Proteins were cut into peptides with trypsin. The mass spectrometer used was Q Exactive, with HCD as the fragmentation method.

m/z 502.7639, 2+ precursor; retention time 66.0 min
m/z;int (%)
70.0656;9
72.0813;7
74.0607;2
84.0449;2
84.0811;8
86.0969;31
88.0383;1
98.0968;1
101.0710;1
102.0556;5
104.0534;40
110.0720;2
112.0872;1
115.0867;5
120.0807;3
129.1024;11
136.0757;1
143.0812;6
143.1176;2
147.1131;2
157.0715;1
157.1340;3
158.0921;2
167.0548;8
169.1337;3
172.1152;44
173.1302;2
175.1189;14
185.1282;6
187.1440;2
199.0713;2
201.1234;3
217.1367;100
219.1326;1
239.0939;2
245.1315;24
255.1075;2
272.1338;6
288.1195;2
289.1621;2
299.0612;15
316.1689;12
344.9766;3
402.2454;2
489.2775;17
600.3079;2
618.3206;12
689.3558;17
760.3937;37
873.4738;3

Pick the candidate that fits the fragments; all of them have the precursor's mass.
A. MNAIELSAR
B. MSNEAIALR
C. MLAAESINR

Pick C, MLAAESINR. b and y ions that find a matching peak: 2 for A, 2 for B and 10 for C.

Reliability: 99%
Marked peaks: immonium E-H2O (84.0449), immonium L/I (86.0969), immonium E (102.0556), immonium M (104.0534), immonium R-NH3 (112.0872), int(AA-CO) (115.0867), int(AA) (143.0812), int(LA-CO) (157.1340), y1-NH3 (158.0921), int(SI-CO) (173.1302), y1 (175.1189), int(LA) (185.1282), int(SI) (201.1234), a2 (217.1367), b2 (245.1315), y2-NH3 (272.1338), int(AES) (288.1195), y2 (289.1621), b3 (316.1689), y3 (402.2454), y4 (489.2775), y5-H2O (600.3079), y5 (618.3206), y6 (689.3558), y7 (760.3937), y8 (873.4738)